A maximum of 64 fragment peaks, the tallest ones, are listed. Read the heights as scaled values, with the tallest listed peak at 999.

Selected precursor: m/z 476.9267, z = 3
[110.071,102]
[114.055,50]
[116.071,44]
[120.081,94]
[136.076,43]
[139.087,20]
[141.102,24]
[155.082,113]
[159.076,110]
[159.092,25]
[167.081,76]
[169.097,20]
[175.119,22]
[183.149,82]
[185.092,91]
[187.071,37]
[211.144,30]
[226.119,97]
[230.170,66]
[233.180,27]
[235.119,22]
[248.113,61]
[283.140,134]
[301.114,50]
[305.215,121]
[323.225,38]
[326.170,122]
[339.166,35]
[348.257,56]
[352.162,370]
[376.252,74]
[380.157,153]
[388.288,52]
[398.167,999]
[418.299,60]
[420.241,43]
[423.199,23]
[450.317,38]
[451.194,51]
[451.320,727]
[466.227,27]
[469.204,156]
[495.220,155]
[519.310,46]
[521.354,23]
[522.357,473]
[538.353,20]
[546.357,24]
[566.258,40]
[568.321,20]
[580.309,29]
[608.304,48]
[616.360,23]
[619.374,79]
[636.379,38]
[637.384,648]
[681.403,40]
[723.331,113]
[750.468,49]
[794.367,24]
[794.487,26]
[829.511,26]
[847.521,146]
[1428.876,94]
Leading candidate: (ac)-AAPGAGDPLDAK(tmtpro) [99%]
PTMs: acetylation on the N-terminus and a TMTpro tag on K12; Chemical formula: C56[13C]7H102N14[15N]2O21; Calculated monoisotopic mass: 1427.7581 Da; Mass error: +0.1 ppm; Share of listed intensity explained: 60%; Backbone bonds with an ion: 8 of 11; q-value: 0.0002; Observed mass: 1427.758 Da; Order taken from the database: P3-G4, A5-D7
Fragment ions: y(1) = 451.320 | y(2) = 522.357 | y(3) = 637.384 | y(4) = 750.468 | y(5) = 847.521 | b(1) = 114.055 | b(2) = 185.092 | b(4) = 339.166 | y(3)-H2O = 619.374 | y(5)-H2O = 829.511 | b(2)-H2O = 167.081 | internal APG = 226.119 | internal PGAG = 283.140 | internal GAGD = 301.114 | internal DPL = 326.170 | internal PGAGD = 398.167 | internal PGAGDP = 495.220 | whole tag = 305.215

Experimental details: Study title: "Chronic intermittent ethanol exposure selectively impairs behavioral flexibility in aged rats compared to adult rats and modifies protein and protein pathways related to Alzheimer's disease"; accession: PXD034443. Species sampled: Rattus norvegicus. The sample: material: hippocampus; time: young adult (8 weeks old at start); tmt mix: ethanol gavage and water gavage rats; fraction: 8. Proteolysis was carried out with trypsin. What were the spectra measured on? Q Exactive HF.